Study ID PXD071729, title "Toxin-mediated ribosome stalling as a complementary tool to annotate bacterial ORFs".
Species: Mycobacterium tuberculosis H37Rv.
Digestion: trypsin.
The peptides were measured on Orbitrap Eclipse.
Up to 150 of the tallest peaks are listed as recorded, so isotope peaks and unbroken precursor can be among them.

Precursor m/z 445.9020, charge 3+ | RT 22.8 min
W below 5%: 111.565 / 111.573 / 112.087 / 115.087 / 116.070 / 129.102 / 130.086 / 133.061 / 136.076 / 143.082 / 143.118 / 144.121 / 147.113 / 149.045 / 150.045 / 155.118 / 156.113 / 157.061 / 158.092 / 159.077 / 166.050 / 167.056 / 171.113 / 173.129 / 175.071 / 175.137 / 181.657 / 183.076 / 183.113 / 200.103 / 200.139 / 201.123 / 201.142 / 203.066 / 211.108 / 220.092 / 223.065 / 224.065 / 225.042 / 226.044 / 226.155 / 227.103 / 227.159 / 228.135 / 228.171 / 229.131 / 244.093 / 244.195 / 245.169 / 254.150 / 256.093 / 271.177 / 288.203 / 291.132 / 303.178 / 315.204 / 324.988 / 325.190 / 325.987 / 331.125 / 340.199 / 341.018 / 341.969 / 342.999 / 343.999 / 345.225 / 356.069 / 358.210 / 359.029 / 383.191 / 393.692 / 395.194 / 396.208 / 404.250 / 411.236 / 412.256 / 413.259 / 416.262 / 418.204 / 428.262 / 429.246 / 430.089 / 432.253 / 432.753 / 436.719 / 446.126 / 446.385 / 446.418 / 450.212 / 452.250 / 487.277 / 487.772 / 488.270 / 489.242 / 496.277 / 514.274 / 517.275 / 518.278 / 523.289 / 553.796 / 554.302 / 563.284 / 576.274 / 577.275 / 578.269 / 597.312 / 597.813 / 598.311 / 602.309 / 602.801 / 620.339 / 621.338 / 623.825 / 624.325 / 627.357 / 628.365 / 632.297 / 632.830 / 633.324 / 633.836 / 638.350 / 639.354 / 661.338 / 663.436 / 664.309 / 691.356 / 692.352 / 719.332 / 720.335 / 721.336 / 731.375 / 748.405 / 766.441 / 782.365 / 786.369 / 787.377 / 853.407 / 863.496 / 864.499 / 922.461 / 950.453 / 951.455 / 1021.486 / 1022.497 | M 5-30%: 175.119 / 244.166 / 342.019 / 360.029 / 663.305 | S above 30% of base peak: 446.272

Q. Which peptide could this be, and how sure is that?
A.
- AASDQPKPEPAPK: 0.99

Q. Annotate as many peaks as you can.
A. 147.113 (y1); 244.166 (y2); 315.204 (y3); 412.256 (y4); 638.350 (y6); 766.441 (y7); 863.496 (y8); 432.253 (y8++); 553.796 (y10++); 597.312 (y11++); 632.830 (y12++); 143.082 (b2); 1021.486 (b10); 129.102 (y1-H2O); 130.086 (y1-NH3); 226.155 (y2-H2O); 523.289 (y5-H2O); 620.339 (y6-H2O); 487.277 (y9-H2O++); 487.772 (y9-NH3++); 623.825 (y12-H2O++); 115.087 (a2); 331.125 (int SDQ); 395.194 (int PEPA); 452.250 (int PKPE); 227.159 (y2-H2O isotope); 245.169 (y2 isotope); 413.259 (y4 isotope); 432.753 (y8++ isotope); 488.270 (y9-NH3++ isotope); 554.302 (y10++ isotope); 597.813 (y11++ isotope); 598.311 (y11++ 2nd isotope); 621.338 (y6-H2O isotope); 624.325 (y12-H2O++ isotope); 639.354 (y6 isotope); 864.499 (y8 isotope); 1022.497 (b10 isotope)

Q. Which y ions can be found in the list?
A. y1, y2, y3, y4, y6, y7, y8, y10, y11 and y12.